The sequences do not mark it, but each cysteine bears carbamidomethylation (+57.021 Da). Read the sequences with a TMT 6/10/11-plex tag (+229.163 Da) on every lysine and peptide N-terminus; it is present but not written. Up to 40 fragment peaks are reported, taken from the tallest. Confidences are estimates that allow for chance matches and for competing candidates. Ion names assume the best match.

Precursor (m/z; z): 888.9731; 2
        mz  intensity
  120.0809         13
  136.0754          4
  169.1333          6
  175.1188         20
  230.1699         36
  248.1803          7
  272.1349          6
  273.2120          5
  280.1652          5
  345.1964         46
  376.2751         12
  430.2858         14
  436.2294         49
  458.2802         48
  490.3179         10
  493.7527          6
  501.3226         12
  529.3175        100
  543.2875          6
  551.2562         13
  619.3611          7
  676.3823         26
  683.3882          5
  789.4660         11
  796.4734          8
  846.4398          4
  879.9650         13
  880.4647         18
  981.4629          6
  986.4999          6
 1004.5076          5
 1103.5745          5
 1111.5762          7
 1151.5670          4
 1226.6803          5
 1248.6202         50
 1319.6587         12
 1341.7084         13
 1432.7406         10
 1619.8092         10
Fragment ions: y1 +R (175.1188); y3 +FN (436.2294); y4 +D (551.2562); y8 (981.4629); y10 +GL (1151.5670); y11 +P (1248.6202); y12 +A (1319.6587); y13 +L (1432.7406); b1 +N(deam) (345.1964); b2 +L (458.2802); b3 +A (529.3175); b5 +PG (683.3882); b6 +L (796.4734); b10 (1226.6803); b11 +D (1341.7084); y2-NH3 (272.1349); a2 (430.2858); a3 (501.3226); parent-H2O 2+ (879.9650); immonium F (120.0809); tag ion (230.1699); parent-H2O 2+ isotope (880.4647)
Leading candidate: N(deam)LAPGLSTLEDFNR, confident, 99%
Mods: deamidation on N1
Theoretical neutral mass: 1775.9257 Da
Precursor error: +3.4 ppm
Share of listed intensity explained: 78%
From protein: Amino acid ABC transporter substrate-binding protein (DQK91_17565, A0A6P1ZCS0)
Residues: 140-153
Protein's organism: Oceanidesulfovibrio marinus
Neutral mass: 1775.932 Da
Order taken from the database: S7-E10, F12-N13

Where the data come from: Sample origin: Oceanidesulfovibrio marinus. Experimental condition: run type: fraction series; strain: CS1; material: cells. Digestion was done with trypsin. MS/MS on Q Exactive Plus, fragmentation by HCD.